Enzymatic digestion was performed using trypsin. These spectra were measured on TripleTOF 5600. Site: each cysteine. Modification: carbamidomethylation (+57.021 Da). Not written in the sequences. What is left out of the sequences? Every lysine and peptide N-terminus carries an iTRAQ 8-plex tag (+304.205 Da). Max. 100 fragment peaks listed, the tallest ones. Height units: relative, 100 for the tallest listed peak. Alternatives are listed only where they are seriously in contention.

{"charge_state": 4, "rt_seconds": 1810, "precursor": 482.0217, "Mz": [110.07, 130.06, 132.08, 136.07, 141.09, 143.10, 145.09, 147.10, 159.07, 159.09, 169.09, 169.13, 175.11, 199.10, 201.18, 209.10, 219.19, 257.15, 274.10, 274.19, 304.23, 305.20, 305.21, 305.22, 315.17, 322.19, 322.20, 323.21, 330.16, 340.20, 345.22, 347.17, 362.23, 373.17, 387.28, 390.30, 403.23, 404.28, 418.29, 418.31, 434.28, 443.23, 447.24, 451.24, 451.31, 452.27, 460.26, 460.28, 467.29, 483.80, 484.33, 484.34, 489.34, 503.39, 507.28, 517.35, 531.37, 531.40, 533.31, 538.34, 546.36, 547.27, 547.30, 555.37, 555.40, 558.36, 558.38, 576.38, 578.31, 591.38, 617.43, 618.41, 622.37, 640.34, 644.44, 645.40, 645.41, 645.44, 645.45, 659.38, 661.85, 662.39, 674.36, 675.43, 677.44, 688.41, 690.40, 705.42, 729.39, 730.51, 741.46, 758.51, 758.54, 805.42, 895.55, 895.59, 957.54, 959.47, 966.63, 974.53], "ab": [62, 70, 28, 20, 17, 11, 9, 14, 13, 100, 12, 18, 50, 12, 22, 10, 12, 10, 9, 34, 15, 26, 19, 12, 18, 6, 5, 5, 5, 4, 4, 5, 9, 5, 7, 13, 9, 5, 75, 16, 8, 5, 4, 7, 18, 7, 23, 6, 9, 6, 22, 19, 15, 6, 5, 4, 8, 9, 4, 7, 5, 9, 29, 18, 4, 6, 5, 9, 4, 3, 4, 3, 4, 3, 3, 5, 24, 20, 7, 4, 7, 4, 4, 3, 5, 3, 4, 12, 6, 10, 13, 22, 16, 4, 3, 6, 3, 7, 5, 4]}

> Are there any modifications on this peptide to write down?
No, none.

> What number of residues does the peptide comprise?
A total of 14 residues.

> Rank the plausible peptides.
ILNLHAPEWSGEVR [confident, 99%]

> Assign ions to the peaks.
175.11,y1
274.19,y2
390.30,a1
403.23,y3
418.29,b1
443.23,y4-NH3
460.26,y4
483.80,b6 2+
503.39,a2
531.37,b2
547.27,y5
617.43,a3
645.41,b3
741.46,b4-NH3
758.51,b4
895.55,b5
959.47,y8

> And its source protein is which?
DNA repair RAD52-like protein (Ahy_A03g015877, A0A445E1Q3), residues 111 to 124 (not unique: other genes encoding it, 1).

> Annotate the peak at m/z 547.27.
That peak, m/z 547.27, is y5: the last 5 residues (SGEVR), charge 1+.

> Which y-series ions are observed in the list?
y1, y2, y3, y4, y5 and y8.